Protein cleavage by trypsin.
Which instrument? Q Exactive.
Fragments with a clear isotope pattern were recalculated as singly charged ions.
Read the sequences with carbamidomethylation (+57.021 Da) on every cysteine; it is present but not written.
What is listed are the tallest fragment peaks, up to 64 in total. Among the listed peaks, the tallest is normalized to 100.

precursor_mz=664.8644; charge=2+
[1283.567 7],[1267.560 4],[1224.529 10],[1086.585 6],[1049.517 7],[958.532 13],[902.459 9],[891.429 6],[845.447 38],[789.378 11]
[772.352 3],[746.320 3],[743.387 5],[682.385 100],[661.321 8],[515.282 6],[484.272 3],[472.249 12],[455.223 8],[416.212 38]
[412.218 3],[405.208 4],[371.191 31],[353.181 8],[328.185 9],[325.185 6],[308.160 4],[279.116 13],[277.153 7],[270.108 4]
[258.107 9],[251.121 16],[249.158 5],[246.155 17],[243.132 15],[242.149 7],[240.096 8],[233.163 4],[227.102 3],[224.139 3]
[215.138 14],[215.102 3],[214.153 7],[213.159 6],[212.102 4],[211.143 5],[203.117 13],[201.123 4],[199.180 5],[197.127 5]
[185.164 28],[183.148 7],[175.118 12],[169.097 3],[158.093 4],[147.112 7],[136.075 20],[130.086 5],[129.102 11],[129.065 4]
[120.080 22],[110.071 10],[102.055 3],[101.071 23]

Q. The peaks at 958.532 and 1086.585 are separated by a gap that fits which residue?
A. Spacing 128.053 -> glutamine (Q), residue mass 128.059.

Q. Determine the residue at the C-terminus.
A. It is arginine (R).

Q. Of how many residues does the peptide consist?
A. It has 11 residues.

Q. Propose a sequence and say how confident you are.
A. IEQLYPLPEAR [confident, 99%]

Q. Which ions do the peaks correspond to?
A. 175.118 [y1+]; 246.155 [y2+]; 472.249 [y4+]; 682.385 [y6+]; 845.447 [y7+]; 958.532 [y8+]; 1086.585 [y9+]; 243.132 [b2+]; 371.191 [b3+]; 484.272 [b4+]; 158.093 [y1-NH3+]; 455.223 [y4-NH3+]; 353.181 [b3-H2O+]; 215.138 [a2+]; 183.148 [internal-PL-CO]; 211.143 [internal-PL]; 214.153 [internal-QL-CO]; 227.102 [internal-PE]; 240.096 [internal-EQ-H2O]; 242.149 [internal-QL]; 249.158 [internal-LY-CO]; 258.107 [internal-EQ]; 277.153 [internal-LY]; 405.208 [internal-QLY]; 101.071 [Q immonium]; 102.055 [E immonium]; 136.075 [Y immonium]

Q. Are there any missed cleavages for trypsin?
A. None present.

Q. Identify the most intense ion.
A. m/z 682.385 is identified as y6+, representing the last 6 residues (PLPEAR), charge 1+.

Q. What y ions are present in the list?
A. y1, y2, y4, y6, y7, y8 and y9.

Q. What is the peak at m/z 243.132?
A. m/z 243.132 is identified as b2+, representing the first 2 residues (IE), charge 1+.